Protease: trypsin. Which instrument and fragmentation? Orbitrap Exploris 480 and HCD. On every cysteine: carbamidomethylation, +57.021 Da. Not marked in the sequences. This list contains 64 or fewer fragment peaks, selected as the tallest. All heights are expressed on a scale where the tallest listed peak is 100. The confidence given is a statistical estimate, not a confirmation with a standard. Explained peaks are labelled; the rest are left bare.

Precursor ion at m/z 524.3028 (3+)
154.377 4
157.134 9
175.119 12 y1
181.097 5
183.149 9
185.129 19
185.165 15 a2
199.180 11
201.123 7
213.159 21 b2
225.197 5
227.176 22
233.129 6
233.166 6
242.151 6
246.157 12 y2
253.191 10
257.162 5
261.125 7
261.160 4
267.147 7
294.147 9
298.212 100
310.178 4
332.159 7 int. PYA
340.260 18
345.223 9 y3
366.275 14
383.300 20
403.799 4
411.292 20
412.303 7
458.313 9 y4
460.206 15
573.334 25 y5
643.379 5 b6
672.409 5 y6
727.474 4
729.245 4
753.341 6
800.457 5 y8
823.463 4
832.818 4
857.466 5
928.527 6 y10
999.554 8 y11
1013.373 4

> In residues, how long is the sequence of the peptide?
Residue count: 16.

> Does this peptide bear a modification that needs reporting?
No.

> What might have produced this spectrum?
LVVPYAAGGAVDIVAR
How sure: 99%

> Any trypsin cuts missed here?
No missed sites.

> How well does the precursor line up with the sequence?
The m/z should be 524.3032 in theory, so the error is -0.8 ppm.

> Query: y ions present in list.
y1, y2, y3, y4, y5, y6, y8, y10 and y11.

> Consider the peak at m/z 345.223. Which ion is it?
Assignment for m/z 345.223: y3, i.e. the last 3 residues (VAR), charge 1+.